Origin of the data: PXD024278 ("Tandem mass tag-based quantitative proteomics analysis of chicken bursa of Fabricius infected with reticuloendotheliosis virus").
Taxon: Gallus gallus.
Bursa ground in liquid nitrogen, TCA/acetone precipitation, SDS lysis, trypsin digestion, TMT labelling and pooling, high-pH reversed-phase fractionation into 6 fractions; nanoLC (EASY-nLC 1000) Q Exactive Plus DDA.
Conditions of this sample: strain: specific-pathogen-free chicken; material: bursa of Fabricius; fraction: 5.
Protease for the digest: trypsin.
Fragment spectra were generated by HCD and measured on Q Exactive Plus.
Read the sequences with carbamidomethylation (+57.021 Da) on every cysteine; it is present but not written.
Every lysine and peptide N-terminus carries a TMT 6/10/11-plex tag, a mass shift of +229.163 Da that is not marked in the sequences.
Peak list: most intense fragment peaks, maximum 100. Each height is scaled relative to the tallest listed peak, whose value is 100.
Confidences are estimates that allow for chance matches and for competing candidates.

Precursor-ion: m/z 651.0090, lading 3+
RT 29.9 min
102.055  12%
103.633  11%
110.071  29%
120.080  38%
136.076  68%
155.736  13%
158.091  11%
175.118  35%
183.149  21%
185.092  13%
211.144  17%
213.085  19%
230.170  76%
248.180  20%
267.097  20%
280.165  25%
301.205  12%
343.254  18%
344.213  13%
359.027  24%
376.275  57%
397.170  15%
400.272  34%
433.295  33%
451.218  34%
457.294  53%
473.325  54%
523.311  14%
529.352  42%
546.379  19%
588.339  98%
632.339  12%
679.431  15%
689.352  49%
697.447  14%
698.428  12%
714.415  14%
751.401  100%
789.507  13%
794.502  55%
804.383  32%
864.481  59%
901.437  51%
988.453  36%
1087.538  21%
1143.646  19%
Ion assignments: 175.118 = y1 | 689.352 = y6 | 804.383 = y7 | 901.437 = y8 | 451.218 = y8 2+ | 988.453 = y9 | 1087.538 = y10 | 344.213 = b1 | 457.294 = b2 | 588.339 = b3 | 751.401 = b4 | 864.481 = b5 | 158.091 = y1-NH3 | 185.092 = int SP | 213.085 = int PD | 102.055 = E immonium | 136.076 = Y immonium | 230.170 = intact tag
ID: NLMYLVSPDTENLGR
Assignment confidence: confident, 99%
Modified residues: only the fixed ones
Molecular formula: C82[13C]4H140N21[15N]O27S
Error: -1.6 ppm
Explained intensity: 54%
Backbone bonds with an ion: 10 of 14
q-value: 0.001
Source protein: Autophagy related 14 (ATG14, A0A8V0Z7V6)
Location: 377-391
Protein's organism: Gallus gallus
Residues the ladder does not order: T10-G14